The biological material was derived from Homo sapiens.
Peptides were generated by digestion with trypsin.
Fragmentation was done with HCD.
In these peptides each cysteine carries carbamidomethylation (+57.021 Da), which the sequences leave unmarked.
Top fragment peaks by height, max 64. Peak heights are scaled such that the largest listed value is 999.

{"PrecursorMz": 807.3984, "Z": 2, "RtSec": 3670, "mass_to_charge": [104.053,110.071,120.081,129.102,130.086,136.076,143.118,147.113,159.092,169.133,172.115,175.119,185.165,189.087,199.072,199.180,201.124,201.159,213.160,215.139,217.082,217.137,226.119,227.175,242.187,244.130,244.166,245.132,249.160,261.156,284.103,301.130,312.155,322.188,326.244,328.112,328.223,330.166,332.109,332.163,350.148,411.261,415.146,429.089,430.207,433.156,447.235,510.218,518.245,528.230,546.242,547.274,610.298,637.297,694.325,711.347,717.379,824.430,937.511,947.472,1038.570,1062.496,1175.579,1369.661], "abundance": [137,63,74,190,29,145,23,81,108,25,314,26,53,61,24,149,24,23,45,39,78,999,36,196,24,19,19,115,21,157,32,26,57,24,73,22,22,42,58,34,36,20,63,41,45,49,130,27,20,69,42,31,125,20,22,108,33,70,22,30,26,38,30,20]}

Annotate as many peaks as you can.
217.137  a2
227.175  int. LL
129.102  y1-H2O
261.156  y2
199.180  int. LL-CO
136.076  Imm-Y
104.053  Imm-M
447.235  y3
610.298  y4
245.132  b2
711.347  y5
159.092  Imm-W
147.113  y1
217.082  int. SE
824.430  y6
189.087  int. SE-CO
332.109  int. SED
312.155  int. ISE-H2O
433.156  int. SEDT
430.207  y3-NH3
330.166  int. ISE
215.139  int. TL
350.148  int. YW
332.163  b3
130.086  y1-NH3
1038.570  y8
301.130  int. WN
199.072  int. SE-H2O
201.124  int. IS
937.511  y7
694.325  y5-NH3
328.223  int. TLL
1369.661  y11
244.130  y2-NH3

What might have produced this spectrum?
* MISEDTLLTYWNK, 0.99

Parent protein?
Dedicator of cytokinesis protein 11 (DOCK11, Q5JSL3), residues 1292 to 1304.

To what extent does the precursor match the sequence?
The error is +1.0 ppm, given a calculated m/z of 807.3976.

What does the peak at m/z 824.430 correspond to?
Assignment for m/z 824.430: y6, i.e. the last 6 residues (LTYWNK), charge 1+.

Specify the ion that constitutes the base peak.
The peak at m/z 217.137 belongs to a2, i.e. the first 2 residues (MI), charge 1+, minus CO.